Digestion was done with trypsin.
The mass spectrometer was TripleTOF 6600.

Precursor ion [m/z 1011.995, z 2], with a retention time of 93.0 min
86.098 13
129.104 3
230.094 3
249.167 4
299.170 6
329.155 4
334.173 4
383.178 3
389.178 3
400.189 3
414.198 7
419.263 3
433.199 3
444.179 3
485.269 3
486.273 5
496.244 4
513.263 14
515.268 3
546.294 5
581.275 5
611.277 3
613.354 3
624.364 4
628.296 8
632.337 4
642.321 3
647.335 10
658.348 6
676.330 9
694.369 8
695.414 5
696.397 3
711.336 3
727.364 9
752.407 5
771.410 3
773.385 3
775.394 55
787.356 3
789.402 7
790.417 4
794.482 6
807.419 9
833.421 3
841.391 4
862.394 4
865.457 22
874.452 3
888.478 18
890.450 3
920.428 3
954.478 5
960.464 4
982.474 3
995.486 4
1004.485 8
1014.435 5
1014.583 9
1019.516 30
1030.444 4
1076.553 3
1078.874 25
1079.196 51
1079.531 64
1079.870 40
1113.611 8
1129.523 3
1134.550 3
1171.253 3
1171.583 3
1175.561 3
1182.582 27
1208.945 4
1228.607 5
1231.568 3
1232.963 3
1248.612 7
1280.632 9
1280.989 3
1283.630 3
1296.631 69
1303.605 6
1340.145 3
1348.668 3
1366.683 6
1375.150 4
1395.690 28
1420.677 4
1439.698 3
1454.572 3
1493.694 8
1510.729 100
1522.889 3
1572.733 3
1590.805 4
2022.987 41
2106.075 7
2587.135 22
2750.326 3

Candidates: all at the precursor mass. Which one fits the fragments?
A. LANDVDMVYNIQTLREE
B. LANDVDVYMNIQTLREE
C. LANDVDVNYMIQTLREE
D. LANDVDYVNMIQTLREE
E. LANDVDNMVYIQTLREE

The answer is LANDVDVNYMIQTLREE, option C. b and y ions that find a matching peak: 13 for A, 15 for B, 19 for C, 15 for D and 13 for E.

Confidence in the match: very strong
Annotated peaks:
86.10 → immonium L/I
299.17 → b3
414.20 → b4
433.20 → y3
485.27 → a5
496.24 → b5-NH3
513.26 → b5
546.29 → y4
611.28 → b6-NH3
628.30 → b6
647.34 → y5
727.36 → b7
775.39 → y6
841.39 → b8
888.48 → y7
1004.49 → b9
1019.52 → y8
1182.58 → y9
1231.57 → b11-NH3
1248.61 → b11
1296.63 → y10
1395.69 → y11
1493.69 → y12-NH3
1510.73 → y12
1590.81 → b14
2022.99 → precursor